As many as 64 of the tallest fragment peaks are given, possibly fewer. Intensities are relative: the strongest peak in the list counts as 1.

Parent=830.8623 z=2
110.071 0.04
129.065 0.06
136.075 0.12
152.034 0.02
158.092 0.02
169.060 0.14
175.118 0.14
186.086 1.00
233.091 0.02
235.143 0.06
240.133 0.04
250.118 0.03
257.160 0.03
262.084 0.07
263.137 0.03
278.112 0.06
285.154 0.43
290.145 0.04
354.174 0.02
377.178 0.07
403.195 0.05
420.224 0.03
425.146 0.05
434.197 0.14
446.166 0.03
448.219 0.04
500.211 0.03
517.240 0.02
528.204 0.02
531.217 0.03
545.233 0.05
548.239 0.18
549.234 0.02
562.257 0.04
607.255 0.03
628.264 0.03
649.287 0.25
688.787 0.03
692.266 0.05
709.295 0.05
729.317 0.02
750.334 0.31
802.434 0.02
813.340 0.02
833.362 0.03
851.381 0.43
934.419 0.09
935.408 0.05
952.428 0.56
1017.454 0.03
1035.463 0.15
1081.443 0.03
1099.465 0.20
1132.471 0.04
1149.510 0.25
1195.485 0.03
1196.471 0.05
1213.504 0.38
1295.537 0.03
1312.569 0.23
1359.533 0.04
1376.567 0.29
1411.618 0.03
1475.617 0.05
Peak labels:
ion	m/z
y1 +R	175.118
y2 +D	290.145
y3 +S	377.178
y4 +G	434.197
y5 +N	548.239
y6 +T	649.287
y7 +T	750.334
y8 +T	851.381
y9 +T	952.428
y10 +M(+15.99)	1099.465
y11 +N	1213.504
y11(2+)	607.255
y12 +Y	1376.567
y12(2+)	688.787
b2 +GQ	186.086
b3 +V	285.154
b4 +Y	448.219
b5 +N	562.257
b6 +M(+15.99)	709.295
y5-NH3	531.217
y8-H2O	833.362
y9-H2O	934.419
y9-NH3	935.408
y10-CH4SO	1035.463
y10-H2O	1081.443
y11-CH4SO	1149.510
y11-H2O	1195.485
y11-NH3	1196.471
y12-CH4SO	1312.569
y12-NH3	1359.533
y13-H2O(2+)	729.317
b2-NH3	169.060
b5-NH3	545.233
b6-NH3	692.266
a2	158.092
a3	257.160
a4	420.224
VY-CO internal	235.143
YN-CO internal	250.118
NM(+15.99) internal	262.084
VY internal	263.137
YN internal	278.112
YNM(+15.99) internal	425.146
Y immonium	136.075
Interpretation: GQVYNM(+15.99)TTTTNGSDR (very strong, 99%)
Molecular formula: C65H105N21O28S
Calculated mass: 1659.7159 Da
Precursor error: -3.5 ppm
Bonds covered: 13 of 14
From protein: Na(+)-translocating NADH-quinone reductase subunit A (nqrA, Q9KPS1)
Observed mass: 1659.710 Da
Residues the ladder does not order: G1-Q2

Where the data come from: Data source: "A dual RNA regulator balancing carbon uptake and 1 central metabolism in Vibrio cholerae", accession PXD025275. Material from Vibrio cholerae O1 biovar El Tor str. N16961 was analysed. Anti-FLAG co-immunoprecipitation from mid-log LB cultures; SP3 cleanup, reduction, alkylation, trypsin digestion; nanoLC on Acclaim PepMap C18 (50 cm) coupled to Q Exactive Plus; Proteome Discoverer SequestHT search. Recorded for this sample: material: cell lysate immunoprecipitate; genotype: wild type with SPA-tagged vcdP over-expression plasmid; treatment: anti-FLAG pull-down; medium: LB; time: mid-log phase. Digested with trypsin. Precursors were fragmented using HCD; instrument: Q Exactive Plus.